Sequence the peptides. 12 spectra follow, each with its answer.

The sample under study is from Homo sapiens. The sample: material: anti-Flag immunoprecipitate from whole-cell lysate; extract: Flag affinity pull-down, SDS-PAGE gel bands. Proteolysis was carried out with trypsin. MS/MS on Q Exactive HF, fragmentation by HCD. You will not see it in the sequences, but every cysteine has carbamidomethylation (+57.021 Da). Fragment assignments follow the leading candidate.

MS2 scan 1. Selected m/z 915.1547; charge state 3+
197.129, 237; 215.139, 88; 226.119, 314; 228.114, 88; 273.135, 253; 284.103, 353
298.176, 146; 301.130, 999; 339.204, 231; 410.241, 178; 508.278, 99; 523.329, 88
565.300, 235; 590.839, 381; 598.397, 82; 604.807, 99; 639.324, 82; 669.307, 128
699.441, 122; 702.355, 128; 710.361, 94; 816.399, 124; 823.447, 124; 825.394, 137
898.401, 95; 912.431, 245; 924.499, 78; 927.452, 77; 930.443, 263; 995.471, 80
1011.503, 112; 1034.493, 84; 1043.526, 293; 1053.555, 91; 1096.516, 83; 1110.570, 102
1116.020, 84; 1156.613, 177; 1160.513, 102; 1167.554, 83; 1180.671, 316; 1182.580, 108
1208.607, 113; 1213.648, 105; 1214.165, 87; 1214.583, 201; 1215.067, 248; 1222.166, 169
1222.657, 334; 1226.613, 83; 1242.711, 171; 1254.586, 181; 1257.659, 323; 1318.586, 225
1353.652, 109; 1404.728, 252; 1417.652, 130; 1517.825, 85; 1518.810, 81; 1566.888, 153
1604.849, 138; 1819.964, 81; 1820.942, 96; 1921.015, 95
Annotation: y(4) = 508.278 | y(5) +G = 565.300 | y(6) +H = 702.355 | y(7) +N = 816.399 | y(8) +N = 930.443 | y(9) +L = 1043.526 | y(10) +L = 1156.613 | y(11) +T = 1257.659 | y(12) +F = 1404.728 | y(13) +L = 1517.825 | y(14) +S = 1604.849 | y(22)²⁺ = 1222.166 | b(2) +YH = 301.130 | b(5) +PQI = 639.324 | b(6) +A = 710.361 | b(7) +L = 823.447 | b(8) +T = 924.499 | b(11) +SQS = 1226.613 | y(8)-H2O = 912.431 | y(22)-NH3²⁺ = 1213.648 | b(11)-H2O = 1208.607 | b(11)-H2O²⁺ = 604.807 | a(2) = 273.135 | int LT-H2O = 197.129 | int LT = 215.139 | int PQ = 226.119 | int PQI = 339.204 | int PQIA = 410.241 | y(22)²⁺+i = 1222.657
Peptide call: YHPQIALTSQSLFTLLNNHGPTYK (confidence 90%)
Modifications: none
Molecular formula: C126H191N33O36
Mass error: +10.7 ppm
Explained intensity: 55%
Backbone bonds with an ion: 16 of 23
Order taken from the database: Y1-H2, P3-I5, S9-Q10, P21-K24

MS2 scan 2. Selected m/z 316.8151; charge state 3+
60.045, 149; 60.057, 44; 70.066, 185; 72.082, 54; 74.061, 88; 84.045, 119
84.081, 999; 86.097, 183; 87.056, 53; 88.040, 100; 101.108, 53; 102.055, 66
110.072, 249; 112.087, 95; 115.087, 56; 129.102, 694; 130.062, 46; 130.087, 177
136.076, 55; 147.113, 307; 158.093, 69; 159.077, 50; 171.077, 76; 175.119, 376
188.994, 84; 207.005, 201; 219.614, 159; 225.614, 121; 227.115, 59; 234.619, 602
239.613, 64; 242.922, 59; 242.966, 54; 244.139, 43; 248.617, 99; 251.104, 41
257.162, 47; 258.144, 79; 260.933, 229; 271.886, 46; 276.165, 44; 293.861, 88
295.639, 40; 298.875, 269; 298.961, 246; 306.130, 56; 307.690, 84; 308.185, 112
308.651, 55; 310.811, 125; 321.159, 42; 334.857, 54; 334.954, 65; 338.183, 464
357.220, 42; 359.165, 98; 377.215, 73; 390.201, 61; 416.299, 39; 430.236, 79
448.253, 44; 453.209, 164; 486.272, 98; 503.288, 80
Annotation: y(1) +R = 175.119 | y(2) +Y = 338.183 | y(3) +D = 453.209 | y(4)²⁺ +H = 295.639 | b(2) +SR = 244.139 | b(3) +D = 359.165 | b(4)²⁺ +H = 248.617 | b(5)²⁺ +D = 306.130 | y(1)-NH3 = 158.093 | y(2)-NH3 = 321.159 | b(2)-NH3 = 227.115 | b(4)-H2O²⁺ = 239.613 | a(1) = 60.045 | p-H2O³⁺ = 310.811 | immonium D = 88.040 | immonium H = 110.072 | immonium R-NH3 = 112.087 | immonium Y = 136.076
Peptide call: SRDHDYR (confidence 99%)
Modifications: none
Molecular formula: C38H57N15O14
Mass error: +2.7 ppm
Explained intensity: 27%
Backbone bonds with an ion: 5 of 6
Order taken from the database: S1-R2

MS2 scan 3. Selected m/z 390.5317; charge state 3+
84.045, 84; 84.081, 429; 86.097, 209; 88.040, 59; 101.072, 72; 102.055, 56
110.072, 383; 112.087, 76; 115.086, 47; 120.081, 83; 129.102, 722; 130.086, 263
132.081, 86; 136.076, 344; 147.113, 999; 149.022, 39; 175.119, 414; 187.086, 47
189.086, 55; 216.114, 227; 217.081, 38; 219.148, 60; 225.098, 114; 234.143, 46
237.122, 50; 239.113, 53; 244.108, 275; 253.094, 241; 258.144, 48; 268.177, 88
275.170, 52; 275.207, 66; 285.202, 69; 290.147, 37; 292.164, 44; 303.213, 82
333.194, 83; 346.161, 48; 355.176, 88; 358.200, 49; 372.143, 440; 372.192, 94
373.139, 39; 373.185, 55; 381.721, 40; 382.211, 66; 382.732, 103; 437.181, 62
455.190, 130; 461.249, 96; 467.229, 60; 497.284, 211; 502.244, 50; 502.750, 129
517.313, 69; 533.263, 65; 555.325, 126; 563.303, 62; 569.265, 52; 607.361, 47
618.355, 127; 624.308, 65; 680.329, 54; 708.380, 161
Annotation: y(1) +K = 147.113 | y(2) +K = 275.207 | y(5) +DID = 618.355 | y(6)²⁺ +P = 358.200 | b(2) +HT = 239.113 | b(4) +TD = 455.190 | y(1)-H2O = 129.102 | y(1)-NH3 = 130.086 | b(4)-H2O = 437.181 | immonium K-NH3 = 84.081 | immonium L/I = 86.097 | immonium D = 88.040 | immonium H = 110.072
Peptide call: HTTDPDIDKK (confidence 95%)
Modifications: none
Molecular formula: C49H80N14O19
Mass error: +0.7 ppm
Explained intensity: 41%
Backbone bonds with an ion: 5 of 9
Order taken from the database: H1-T2, T3-D4, D6-D8

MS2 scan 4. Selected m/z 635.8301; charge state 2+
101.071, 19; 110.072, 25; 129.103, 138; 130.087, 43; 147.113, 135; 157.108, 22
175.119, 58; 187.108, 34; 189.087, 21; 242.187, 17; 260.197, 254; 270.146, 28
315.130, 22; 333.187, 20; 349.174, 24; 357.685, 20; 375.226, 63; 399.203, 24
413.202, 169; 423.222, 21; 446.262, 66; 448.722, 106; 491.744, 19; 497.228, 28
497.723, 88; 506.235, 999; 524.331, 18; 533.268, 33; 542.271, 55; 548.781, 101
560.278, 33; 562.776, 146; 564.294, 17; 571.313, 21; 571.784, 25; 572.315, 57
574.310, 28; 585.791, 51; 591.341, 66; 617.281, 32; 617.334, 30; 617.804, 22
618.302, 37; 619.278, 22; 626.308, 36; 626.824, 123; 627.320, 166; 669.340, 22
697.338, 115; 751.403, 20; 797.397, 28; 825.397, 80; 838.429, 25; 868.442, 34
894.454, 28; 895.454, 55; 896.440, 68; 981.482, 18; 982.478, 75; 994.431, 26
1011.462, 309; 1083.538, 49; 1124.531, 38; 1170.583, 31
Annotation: y(1) +K = 147.113 | y(2) +I = 260.197 | y(3) +D = 375.226 | y(4) +A = 446.262 | b(6) = 560.278 | b(7) +H = 697.338 | b(7)²⁺ = 349.174 | b(8) +Q = 825.397 | b(8)²⁺ = 413.202 | b(9) +A = 896.440 | b(9)²⁺ = 448.722 | b(10) +D = 1011.462 | b(10)²⁺ = 506.235 | b(11)²⁺ +I = 562.776 | y(1)-H2O = 129.103 | y(1)-NH3 = 130.087 | y(2)-H2O = 242.187 | b(6)-H2O = 542.271 | b(10)-NH3 = 994.431 | b(10)-H2O²⁺ = 497.228 | b(10)-NH3²⁺ = 497.723 | a(7) = 669.340 | a(8) = 797.397 | a(9) = 868.442 | p-H2O²⁺ = 626.824 | p-NH3²⁺ = 627.320 | int QAD = 315.130 | immonium Q = 101.071 | immonium H = 110.072
Peptide call: RSASASHQADIK (confidence 99%)
Modifications: none
Molecular formula: C51H87N19O19
Mass error: +2.4 ppm
Explained intensity: 74%
Backbone bonds with an ion: 6 of 11
Order taken from the database: R1-S6

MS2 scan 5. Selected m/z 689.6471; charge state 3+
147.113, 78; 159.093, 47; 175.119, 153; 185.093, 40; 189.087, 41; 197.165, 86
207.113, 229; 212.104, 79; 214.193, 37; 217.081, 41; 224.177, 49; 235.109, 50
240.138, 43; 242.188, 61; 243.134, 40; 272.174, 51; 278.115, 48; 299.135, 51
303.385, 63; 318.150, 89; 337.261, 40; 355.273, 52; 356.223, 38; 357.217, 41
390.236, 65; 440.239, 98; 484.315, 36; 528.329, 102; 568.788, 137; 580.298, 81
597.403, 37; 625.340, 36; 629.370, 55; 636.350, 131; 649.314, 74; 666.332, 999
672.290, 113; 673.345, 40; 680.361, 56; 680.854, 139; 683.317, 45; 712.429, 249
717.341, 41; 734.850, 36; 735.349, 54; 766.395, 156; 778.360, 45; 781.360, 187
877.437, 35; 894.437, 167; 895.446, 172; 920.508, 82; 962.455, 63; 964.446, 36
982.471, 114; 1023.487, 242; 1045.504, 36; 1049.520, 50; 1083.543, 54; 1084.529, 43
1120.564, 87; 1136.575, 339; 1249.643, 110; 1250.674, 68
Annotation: y(1) +K = 147.113 | y(6) = 580.298 | y(8) +VS = 766.395 | y(9) +E = 895.446 | y(10) +S = 982.471 | y(15)²⁺ = 734.850 | y(16)²⁺ +S = 778.360 | b(2) +SF = 235.109 | y(7)-H2O = 649.314 | y(9)-H2O = 877.437 | y(10)-H2O = 964.446 | a(2) = 207.113 | y(15)²⁺+i = 735.349
Peptide call: SFNYSPNSSTSEVSSTSASK (confidence 90%)
Modifications: none
Molecular formula: C85H131N23O37
Mass error: +5.7 ppm
Explained intensity: 19%
Backbone bonds with an ion: 8 of 19
Order taken from the database: S1-F2, N3-Y4, P6-T10, V13-S14, S15-S19

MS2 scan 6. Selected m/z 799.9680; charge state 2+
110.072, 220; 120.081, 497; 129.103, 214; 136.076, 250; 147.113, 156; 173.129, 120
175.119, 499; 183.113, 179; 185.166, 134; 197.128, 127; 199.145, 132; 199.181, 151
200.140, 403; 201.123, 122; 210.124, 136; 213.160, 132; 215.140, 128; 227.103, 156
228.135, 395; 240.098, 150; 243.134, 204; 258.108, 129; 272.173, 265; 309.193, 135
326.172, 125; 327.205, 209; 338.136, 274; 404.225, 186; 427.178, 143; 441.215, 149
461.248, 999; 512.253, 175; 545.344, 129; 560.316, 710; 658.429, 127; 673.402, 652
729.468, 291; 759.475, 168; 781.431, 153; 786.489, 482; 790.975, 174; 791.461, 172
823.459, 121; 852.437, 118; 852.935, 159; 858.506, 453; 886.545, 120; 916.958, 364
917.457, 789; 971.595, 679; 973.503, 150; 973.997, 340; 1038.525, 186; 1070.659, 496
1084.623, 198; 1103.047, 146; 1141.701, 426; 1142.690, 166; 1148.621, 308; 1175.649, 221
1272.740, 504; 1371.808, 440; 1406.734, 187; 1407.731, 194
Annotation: y(1) +R = 175.119 | y(5) = 545.344 | y(6) +L = 658.429 | y(7) +A = 729.468 | y(8) +E = 858.506 | y(9) +L = 971.595 | y(10) +V = 1070.659 | y(11) +A = 1141.701 | y(12) +M = 1272.740 | y(13) +V = 1371.808 | b(2) +QV = 228.135 | b(3) +V = 327.205 | b(2)-H2O = 210.124 | b(3)-H2O = 309.193 | b(4)-NH3 = 441.215 | b(5)-NH3 = 512.253 | a(2) = 200.140 | p-H2O²⁺ = 790.975 | p-NH3²⁺ = 791.461
Peptide call: QVVMAVLEALTGVLR (confidence 99%)
Modifications: none
Molecular formula: C71H127N19O20S
Mass error: -0.7 ppm
Explained intensity: 35%
Backbone bonds with an ion: 10 of 14
Order taken from the database: Q1-V2, T11-L14

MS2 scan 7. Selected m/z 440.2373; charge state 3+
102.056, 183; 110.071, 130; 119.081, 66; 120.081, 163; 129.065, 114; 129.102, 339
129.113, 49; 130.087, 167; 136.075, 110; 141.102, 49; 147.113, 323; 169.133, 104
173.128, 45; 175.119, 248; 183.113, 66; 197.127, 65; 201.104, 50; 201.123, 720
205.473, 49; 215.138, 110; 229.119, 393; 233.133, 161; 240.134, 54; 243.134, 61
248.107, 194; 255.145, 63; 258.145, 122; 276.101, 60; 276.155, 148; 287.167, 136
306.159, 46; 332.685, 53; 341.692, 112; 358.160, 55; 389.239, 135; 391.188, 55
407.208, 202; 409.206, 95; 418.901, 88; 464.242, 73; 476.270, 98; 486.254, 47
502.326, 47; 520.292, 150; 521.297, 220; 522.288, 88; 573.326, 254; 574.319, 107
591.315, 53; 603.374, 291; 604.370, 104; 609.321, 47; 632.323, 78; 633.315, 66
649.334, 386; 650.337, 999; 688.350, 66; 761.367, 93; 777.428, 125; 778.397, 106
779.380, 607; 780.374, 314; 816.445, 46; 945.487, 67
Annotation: y(1) +K = 147.113 | y(2) +E = 276.155 | y(3) +L = 389.239 | y(4) +S = 476.270 | y(5) +P = 573.326 | y(5)²⁺ = 287.167 | y(6) +D = 688.350 | y(7) +K = 816.445 | y(8) +E = 945.487 | y(1)-H2O = 129.102 | y(1)-NH3 = 130.087 | y(2)-H2O = 258.145 | y(8)-H2O²⁺ = 464.242 | b(2)-CH4SO = 197.127 | a(2) = 233.133 | p-CH4SO³⁺ = 418.901 | immonium E = 102.056
Peptide call: M[Oxidation]LIEKDPSLEK (confidence 99%)
Modifications: oxidation on M1
Molecular formula: C57H99N13O20S
Mass error: +3.8 ppm
Explained intensity: 25%
Backbone bonds with an ion: 8 of 10
Order taken from the database: M1-I3

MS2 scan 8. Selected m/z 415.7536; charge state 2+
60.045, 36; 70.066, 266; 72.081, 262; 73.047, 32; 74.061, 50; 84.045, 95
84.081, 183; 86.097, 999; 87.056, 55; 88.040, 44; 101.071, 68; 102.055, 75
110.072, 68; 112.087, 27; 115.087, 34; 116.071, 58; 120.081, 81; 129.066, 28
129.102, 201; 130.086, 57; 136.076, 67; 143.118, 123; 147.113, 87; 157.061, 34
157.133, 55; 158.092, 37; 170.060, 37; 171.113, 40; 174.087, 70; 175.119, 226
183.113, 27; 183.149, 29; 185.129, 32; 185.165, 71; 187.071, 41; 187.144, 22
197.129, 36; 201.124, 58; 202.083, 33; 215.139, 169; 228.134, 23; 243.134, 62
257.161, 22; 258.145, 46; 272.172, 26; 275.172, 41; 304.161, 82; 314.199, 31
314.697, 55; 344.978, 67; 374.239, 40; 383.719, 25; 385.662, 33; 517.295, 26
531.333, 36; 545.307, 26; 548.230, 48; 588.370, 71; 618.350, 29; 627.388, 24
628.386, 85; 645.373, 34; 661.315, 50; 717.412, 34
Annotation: y(1) +K = 147.113 | y(2) +Q = 275.172 | y(3) +V = 374.239 | y(5) +TL = 588.370 | y(6) +E = 717.412 | b(2) +LE = 243.134 | y(1)-H2O = 129.102 | y(1)-NH3 = 130.086 | y(2)-H2O = 257.161 | y(2)-NH3 = 258.145 | a(2) = 215.139 | immonium V = 72.081 | immonium T = 74.061 | immonium E-H2O = 84.045 | immonium K-NH3 = 84.081 | immonium L/I = 86.097 | immonium Q = 101.071 | immonium E = 102.055
Peptide call: LETLVQK (confidence 90%)
Modifications: none
Molecular formula: C37H67N9O12
Mass error: +2.1 ppm
Explained intensity: 51%
Backbone bonds with an ion: 5 of 6
Order taken from the database: T3-L4

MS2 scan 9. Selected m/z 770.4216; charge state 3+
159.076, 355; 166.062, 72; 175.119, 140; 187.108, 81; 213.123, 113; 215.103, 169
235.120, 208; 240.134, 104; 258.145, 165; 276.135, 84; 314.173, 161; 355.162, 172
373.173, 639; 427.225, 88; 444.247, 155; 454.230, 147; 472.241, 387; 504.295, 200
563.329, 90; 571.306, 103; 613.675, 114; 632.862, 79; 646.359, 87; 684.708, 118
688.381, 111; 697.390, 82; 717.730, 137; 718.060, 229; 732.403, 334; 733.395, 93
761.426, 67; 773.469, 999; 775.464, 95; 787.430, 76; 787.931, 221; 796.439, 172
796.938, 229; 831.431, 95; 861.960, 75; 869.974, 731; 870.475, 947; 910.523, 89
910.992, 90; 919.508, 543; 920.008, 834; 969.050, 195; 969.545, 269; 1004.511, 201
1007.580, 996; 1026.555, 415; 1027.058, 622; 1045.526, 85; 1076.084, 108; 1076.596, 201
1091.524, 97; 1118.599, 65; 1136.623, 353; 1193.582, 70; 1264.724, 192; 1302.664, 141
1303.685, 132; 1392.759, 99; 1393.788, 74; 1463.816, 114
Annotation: y(1) +R = 175.119 | y(4) +QFL = 563.329 | y(6) +PL = 773.469 | y(7) +H = 910.523 | y(8) +P = 1007.580 | y(8)²⁺ = 504.295 | y(9) +E = 1136.623 | y(10) +K = 1264.724 | y(10)²⁺ = 632.862 | y(11) +Q = 1392.759 | y(12) +A = 1463.816 | y(12)²⁺ = 732.403 | y(13)²⁺ +Q = 796.439 | y(14)²⁺ +F = 869.974 | y(15)²⁺ +V = 919.508 | y(16)²⁺ +V = 969.050 | y(17)²⁺ +D = 1026.555 | y(17)³⁺ = 684.708 | y(18)²⁺ +V = 1076.084 | y(18)³⁺ = 717.730 | b(2) +SA = 159.076 | b(3) +V = 258.145 | b(4) +D = 373.173 | b(5) +V = 472.241 | b(6) +V = 571.306 | b(10) = 1045.526 | b(12) +KE = 1302.664 | y(9)-H2O = 1118.599 | y(11)-NH3²⁺ = 688.381 | y(13)-H2O²⁺ = 787.430 | y(13)-NH3²⁺ = 787.931 | y(15)-NH3²⁺ = 910.992 | b(3)-H2O = 240.134 | b(4)-H2O = 355.162 | b(5)-H2O = 454.230 | a(5) = 444.247 | int VD-CO = 187.108 | int VD = 215.103 | int PH = 235.120 | int FQ = 276.135 | int VDV = 314.173 | y(18)³⁺+i = 718.060 | y(13)²⁺+i = 796.938 | y(14)²⁺+i = 870.475 | y(15)²⁺+i = 920.008 | y(16)²⁺+i = 969.545 | y(17)²⁺+i = 1027.058
Peptide call: SAVDVVFQAQKEPHPLQFLR (confidence 99%)
Modifications: none
Molecular formula: C106H165N29O29
Mass error: +4.4 ppm
Explained intensity: 88%
Backbone bonds with an ion: 15 of 19
Order taken from the database: S1-A2, P15-L16, Q17-L19

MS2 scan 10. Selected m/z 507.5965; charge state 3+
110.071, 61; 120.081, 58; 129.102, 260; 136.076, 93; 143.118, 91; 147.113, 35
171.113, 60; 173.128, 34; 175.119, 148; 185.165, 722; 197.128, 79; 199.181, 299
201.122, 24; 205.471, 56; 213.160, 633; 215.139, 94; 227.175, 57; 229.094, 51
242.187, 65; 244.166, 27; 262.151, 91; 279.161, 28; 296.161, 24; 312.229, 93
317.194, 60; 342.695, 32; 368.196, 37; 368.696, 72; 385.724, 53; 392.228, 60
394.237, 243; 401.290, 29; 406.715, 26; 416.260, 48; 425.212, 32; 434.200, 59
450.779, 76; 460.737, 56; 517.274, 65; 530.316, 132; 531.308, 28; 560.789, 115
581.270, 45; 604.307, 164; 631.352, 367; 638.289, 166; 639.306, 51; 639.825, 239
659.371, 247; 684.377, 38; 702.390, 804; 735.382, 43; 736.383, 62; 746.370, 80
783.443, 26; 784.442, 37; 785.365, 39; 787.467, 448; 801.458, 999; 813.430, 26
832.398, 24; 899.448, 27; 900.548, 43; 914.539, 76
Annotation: y(1) +R = 175.119 | y(4)²⁺ +ERP = 279.161 | y(6)²⁺ +YE = 425.212 | y(7)²⁺ +A = 460.737 | y(8)²⁺ +L = 517.274 | y(9)²⁺ +S = 560.789 | y(10)²⁺ +S = 604.307 | y(11)²⁺ +A = 639.825 | y(6)-NH3 = 832.398 | b(3)-H2O = 296.161 | a(2) = 215.139 | immonium Y = 136.076
Peptide call: ELASSLAYEERPR (confidence 90%)
Modifications: none
Molecular formula: C65H105N19O23
Mass error: +3.0 ppm
Explained intensity: 13%
Backbone bonds with an ion: 8 of 12
Order taken from the database: E1-L2, Y8-E9, E10-P12

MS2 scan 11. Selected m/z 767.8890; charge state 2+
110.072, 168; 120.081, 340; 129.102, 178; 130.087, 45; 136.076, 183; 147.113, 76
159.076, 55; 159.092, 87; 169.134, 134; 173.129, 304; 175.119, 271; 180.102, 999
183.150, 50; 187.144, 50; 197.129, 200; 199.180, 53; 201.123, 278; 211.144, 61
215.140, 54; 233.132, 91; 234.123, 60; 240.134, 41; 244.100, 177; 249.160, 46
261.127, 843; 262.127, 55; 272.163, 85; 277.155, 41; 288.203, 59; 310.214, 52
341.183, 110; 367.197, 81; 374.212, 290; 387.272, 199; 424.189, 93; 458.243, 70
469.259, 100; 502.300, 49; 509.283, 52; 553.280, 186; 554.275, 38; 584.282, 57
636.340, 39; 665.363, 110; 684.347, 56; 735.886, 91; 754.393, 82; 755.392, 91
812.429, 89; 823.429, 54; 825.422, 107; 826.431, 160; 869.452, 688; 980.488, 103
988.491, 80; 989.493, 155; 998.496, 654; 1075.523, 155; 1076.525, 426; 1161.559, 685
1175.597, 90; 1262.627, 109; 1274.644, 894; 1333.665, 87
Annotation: y(1) +R = 175.119 | y(2) +L = 288.203 | y(3) +V = 387.272 | y(4) +D = 502.300 | y(5) +Y = 665.363 | y(6) +F = 812.429 | y(7) +G = 869.452 | y(8) +E = 998.496 | y(9) +Y = 1161.559 | y(10) +L = 1274.644 | b(2) +LM[Oxidation] = 261.127 | b(3) +L = 374.212 | y(8)-H2O = 980.488 | b(2)-CH4SO = 197.129 | b(3)-CH4SO = 310.214 | a(2) = 233.132 | p-CH4SO²⁺ = 735.886 | int LY-CO = 249.160 | int LY = 277.155 | int M[Oxidation]LY = 424.189 | immonium F = 120.081 | immonium Y = 136.076
Peptide call: LM[Oxidation]LYEGFYDVLR (confidence 99%)
Modifications: oxidation on M2
Molecular formula: C72H107N15O20S
Mass error: +6.3 ppm
Explained intensity: 53%
Backbone bonds with an ion: 10 of 11
Order taken from the database: L1-M2

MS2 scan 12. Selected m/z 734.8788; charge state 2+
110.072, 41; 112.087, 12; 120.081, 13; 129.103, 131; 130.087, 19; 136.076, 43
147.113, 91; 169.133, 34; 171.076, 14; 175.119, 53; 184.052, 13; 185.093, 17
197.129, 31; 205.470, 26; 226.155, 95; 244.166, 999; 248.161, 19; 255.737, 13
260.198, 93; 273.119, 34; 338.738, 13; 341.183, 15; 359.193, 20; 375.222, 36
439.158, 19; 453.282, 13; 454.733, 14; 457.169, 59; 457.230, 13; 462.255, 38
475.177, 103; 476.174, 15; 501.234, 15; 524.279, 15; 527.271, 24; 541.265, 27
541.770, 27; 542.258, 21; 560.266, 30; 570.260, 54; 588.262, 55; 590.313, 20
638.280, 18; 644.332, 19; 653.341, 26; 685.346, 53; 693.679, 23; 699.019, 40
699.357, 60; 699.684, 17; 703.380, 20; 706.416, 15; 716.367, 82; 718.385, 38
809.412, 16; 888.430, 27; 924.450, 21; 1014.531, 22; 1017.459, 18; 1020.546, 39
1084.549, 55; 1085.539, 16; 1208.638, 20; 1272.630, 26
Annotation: y(1) +K = 147.113 | y(5) = 638.280 | y(7) +HL = 888.430 | y(9) +PV = 1084.549 | y(11) +ST = 1272.630 | y(12)²⁺ +P = 685.346 | b(2) +VP = 197.129 | b(7) = 718.385 | y(1)-H2O = 129.103 | y(1)-NH3 = 130.087 | y(3)-CH4SO = 359.193 | y(9)-CH4SO = 1020.546 | y(12)-CH4SO²⁺ = 653.341 | a(2) = 169.133 | immonium H = 110.072
Peptide call: VPSTPVHLTNEM[Oxidation]K (confidence 90%)
Modifications: oxidation on M12
Molecular formula: C63H105N17O21S
Mass error: +2.6 ppm
Explained intensity: 21%
Backbone bonds with an ion: 7 of 12
Order taken from the database: S3-T4, P5-V6, T9-M12